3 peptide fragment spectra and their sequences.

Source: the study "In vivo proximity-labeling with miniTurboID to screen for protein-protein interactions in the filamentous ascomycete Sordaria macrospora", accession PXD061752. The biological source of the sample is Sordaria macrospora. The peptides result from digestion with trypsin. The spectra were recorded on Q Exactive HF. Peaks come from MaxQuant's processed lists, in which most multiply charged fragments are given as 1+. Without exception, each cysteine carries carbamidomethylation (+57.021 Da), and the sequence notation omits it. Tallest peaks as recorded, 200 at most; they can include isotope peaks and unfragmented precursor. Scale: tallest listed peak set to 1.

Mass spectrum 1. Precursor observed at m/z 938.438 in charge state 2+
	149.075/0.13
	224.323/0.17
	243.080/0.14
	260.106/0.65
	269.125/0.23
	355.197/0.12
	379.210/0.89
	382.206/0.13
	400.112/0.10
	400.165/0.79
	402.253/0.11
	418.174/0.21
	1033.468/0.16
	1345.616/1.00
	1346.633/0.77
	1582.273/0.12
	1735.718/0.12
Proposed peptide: MQGTIPSQYAGTFDGFR
Reliability: probable
Modifications: none; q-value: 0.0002; Measured neutral mass: 1874.861 Da; Order taken from the database: M1-Q2, G3-T4, P6-Q8, Y9-D14, G15-R17
Peaks accounted for:
- 379.210: y3
- 1033.468: y9
- 1345.616: y12
- 260.106: b2
- 418.174: b4
- 243.080: b2-17
- 400.165: b4-18

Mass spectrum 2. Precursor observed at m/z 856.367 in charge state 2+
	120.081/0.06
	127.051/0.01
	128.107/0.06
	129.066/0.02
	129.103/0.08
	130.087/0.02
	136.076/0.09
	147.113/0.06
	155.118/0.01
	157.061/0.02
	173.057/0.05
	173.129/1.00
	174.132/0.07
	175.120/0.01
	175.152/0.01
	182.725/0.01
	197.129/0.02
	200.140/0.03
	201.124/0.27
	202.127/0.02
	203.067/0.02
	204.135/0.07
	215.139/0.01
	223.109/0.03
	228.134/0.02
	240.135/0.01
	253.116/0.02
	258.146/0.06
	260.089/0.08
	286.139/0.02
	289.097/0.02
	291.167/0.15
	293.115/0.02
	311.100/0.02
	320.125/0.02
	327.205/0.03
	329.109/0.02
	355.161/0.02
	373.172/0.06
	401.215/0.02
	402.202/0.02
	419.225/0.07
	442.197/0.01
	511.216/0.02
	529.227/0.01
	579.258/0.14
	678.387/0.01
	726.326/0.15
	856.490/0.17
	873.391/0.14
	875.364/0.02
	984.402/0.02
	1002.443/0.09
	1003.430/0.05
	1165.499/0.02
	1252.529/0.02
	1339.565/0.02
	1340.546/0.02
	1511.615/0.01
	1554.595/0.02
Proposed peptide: TVGDTNEGDMSNSTQR
Reliability: probable
Modifications: none; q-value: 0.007; Measured neutral mass: 1710.719 Da; Order taken from the database: T1-V2, T5-Q15
Peaks accounted for:
- 175.120: y1
- 1339.565: y12
- 1511.615: y14
- 201.124: b2
- 258.146: b3
- 373.172: b4
- 240.135: b3-18
- 355.161: b4-18
- 173.129: a2
- 173.057: int(GD)
- 174.132: a2 iso1
- 202.127: b2 iso1

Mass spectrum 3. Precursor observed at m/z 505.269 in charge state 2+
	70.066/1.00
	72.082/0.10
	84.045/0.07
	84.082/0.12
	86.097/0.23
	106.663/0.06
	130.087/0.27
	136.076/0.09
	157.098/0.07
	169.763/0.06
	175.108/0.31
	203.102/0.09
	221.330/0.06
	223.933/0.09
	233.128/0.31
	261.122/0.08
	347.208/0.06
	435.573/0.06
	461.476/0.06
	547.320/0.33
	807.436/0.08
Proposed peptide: TTPYTVATR
Reliability: probable
Modifications: none; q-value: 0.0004; Measured neutral mass: 1008.523 Da; Order taken from the database: P3-Y4, T5-V6, A7-R9
Peaks accounted for:
- 347.208: y3
- 547.320: y5
- 807.436: y7
- 203.102: b2
- 175.108: a2
- 233.128: int(PY-28)
- 261.122: int(PY)
- 70.066: Imm-P
- 72.082: Imm-V
- 136.076: Imm-Y